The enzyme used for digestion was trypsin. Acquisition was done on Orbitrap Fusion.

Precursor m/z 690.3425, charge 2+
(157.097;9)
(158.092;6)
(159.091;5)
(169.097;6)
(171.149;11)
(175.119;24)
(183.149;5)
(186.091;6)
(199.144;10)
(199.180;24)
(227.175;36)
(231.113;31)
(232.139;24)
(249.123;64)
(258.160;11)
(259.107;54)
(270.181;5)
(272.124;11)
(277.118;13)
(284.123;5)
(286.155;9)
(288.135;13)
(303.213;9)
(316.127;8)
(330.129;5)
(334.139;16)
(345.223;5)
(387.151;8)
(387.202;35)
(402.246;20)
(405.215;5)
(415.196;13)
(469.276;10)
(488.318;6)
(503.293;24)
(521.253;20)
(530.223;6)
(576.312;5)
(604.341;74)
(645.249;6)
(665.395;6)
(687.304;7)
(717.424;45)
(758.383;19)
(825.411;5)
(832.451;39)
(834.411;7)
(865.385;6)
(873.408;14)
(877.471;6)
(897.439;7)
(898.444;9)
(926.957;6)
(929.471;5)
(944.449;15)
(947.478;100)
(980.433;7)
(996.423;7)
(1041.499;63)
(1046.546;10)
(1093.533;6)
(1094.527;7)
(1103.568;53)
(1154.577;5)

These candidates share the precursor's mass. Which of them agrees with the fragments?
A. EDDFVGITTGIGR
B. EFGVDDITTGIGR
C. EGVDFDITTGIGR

EFGVDDITTGIGR, choice B. Per candidate, the matched b and y ions number 7 for A, 13 for B and 9 for C.

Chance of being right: 0.99
What each peak is:
- 947.478: y_9
- 604.341: y_6
- 249.123: a_2
- 259.107: b_2-H2O
- 1103.568: y_11
- 717.424: y_7
- 832.451: y_8
- 175.119: y_1
- 503.293: y_5
- 232.139: y_2
- 402.246: y_4
- 334.139: b_3
- 415.196: b_4-H2O
- 277.118: b_2
- 272.124: int(GVD)
- 1046.546: y_10
- 157.097: int(GV)
- 316.127: b_3-H2O
- 387.151: int(GVDD)
- 645.249: b_6-H2O
- 158.092: y_1-NH3
- 530.223: b_5-H2O
- 330.129: int(VDD)
- 929.471: y_9-H2O
- 345.223: y_3
Likely also present: LLIPADGYYVTR (2+), giving b_2 227.175, y_6 758.383, y_7 873.408, y_8 944.449, y_9 1041.499, y_10 1154.577